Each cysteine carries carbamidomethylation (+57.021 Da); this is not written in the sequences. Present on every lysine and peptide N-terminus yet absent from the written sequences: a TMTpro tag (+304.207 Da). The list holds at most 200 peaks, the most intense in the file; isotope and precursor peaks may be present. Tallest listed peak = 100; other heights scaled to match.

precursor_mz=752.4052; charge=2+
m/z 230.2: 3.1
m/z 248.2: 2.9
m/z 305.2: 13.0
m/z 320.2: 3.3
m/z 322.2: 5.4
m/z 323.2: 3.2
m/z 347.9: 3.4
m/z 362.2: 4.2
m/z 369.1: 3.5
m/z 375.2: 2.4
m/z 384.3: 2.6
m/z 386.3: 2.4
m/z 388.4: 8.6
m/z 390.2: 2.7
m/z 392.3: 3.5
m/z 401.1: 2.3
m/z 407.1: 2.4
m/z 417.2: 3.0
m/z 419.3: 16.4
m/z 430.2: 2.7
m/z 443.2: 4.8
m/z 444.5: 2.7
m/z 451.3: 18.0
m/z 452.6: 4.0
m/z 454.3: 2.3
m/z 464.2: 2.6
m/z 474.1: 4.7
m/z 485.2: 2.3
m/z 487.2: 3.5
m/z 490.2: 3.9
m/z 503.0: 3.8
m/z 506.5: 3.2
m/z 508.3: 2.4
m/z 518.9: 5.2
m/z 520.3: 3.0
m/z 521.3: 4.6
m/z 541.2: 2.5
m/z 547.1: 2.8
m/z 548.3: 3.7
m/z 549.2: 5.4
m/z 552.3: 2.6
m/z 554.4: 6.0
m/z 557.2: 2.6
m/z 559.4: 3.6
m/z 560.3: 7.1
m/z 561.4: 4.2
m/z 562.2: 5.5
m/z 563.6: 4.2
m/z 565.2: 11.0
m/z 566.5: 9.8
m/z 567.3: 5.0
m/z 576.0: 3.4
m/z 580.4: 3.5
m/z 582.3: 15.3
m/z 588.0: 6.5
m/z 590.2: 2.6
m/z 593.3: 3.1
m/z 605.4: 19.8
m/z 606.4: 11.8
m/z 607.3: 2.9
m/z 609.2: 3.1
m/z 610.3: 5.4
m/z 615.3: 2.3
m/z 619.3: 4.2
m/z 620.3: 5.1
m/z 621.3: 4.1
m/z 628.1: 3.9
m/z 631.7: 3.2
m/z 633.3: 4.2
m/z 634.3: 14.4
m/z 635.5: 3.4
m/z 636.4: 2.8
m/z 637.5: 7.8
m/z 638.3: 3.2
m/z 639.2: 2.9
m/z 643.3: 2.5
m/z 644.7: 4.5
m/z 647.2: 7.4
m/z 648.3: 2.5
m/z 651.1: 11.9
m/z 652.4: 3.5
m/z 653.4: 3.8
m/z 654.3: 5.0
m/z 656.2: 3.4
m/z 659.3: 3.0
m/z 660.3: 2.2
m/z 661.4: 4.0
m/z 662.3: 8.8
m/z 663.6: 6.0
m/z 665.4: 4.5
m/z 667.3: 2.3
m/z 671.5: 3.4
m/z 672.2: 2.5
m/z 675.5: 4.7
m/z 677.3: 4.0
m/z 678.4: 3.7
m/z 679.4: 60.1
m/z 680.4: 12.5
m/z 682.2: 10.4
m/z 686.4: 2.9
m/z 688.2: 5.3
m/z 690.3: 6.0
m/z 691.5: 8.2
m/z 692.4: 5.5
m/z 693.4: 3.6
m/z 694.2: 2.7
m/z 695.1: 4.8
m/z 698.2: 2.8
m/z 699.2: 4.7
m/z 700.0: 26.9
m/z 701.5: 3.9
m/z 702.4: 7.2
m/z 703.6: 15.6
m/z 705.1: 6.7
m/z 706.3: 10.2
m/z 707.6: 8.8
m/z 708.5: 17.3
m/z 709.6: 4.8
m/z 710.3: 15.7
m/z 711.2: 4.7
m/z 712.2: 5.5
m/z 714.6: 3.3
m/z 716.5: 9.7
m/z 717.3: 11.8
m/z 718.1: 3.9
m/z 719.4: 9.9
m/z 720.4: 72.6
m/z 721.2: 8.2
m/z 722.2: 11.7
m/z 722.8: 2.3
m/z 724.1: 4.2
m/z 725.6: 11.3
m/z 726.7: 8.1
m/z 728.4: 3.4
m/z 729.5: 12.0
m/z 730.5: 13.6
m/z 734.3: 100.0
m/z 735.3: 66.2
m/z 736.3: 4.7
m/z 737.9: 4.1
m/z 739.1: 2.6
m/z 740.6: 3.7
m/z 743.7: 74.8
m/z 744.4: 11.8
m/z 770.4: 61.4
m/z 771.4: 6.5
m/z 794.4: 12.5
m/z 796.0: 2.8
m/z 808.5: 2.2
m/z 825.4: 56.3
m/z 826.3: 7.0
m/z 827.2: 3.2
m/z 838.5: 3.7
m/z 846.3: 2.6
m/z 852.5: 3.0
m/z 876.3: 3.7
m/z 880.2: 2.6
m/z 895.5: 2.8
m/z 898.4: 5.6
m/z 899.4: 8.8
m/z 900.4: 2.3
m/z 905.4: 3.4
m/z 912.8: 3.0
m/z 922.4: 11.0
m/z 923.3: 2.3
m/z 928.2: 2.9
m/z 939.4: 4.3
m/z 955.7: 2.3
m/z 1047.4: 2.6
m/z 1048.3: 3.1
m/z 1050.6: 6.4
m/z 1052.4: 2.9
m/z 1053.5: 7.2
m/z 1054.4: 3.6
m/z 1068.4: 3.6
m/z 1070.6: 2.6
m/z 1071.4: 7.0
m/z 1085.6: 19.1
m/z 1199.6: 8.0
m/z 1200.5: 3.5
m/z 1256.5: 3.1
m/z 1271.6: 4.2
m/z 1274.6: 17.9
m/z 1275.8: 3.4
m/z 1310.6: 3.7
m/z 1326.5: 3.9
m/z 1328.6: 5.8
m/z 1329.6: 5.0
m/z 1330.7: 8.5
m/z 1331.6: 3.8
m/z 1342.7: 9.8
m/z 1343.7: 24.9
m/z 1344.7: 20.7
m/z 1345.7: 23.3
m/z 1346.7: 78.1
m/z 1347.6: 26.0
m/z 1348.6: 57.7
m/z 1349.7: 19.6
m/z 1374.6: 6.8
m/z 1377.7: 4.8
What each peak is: 451.3 (y1 +K); 679.4 (y3 +NN); 794.4 (y4 +D); 1085.6 (y6 +YQ); 419.3 (b1 +N); 582.3 (b2 +Y); 710.3 (b3 +Q); 825.4 (b4 +D); 939.4 (b5 +N); 1053.5 (b6 +N); 548.3 (y2-17); 554.4 (a2); 565.2 (b2-17 or y2); 922.4 (y5 or b5-17); 743.7 (prec-18^2); 680.4 (y3 M+1); 711.2 (b3 M+1); 826.3 (b4 M+1); 1054.4 (b6 M+1)
Putative IDs:
1. NYQDNNK, probability 99%
Modifications: only the fixed ones | Formula: C52[13C]14H104N14[15N]4O21 | Precursor error: -1.1 ppm | Backbone bonds with an ion: 6 of 6 | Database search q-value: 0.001 | Protein: Shugoshin 1 (SGO1, Q5FBB7) | Protein positions: 56-62 | Species: Homo sapiens

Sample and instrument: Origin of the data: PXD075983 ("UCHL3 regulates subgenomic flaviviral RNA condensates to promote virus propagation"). The sample was taken from Homo sapiens. The study asks which host proteins associate with Zika virus subgenomic flaviviral RNA (sfRNA) during infection. HEK293 cells expressing a BoxB-tagged sfRNA or a control RNA motif together with the BASU biotin ligase were infected with Zika virus or mock-infected, and biotinylated proteins were captured on streptavidin and quantified by isobaric-labelled LC-MS/MS. Recorded for this sample: strain: HEK293; material: streptavidin pulldown of cell lysate; extract: biotinylated proteins (BASU proximity labelling, streptavidin enrichment); mixed conditions: ZIKV sfRNA-BoxB or control RNA motif, Zika virus or mock infection. The peptides result from digestion with trypsin. Instrument and fragmentation method: Q Exactive HF, CID. Fragment masses are of low resolution, good to about 0.5 m/z.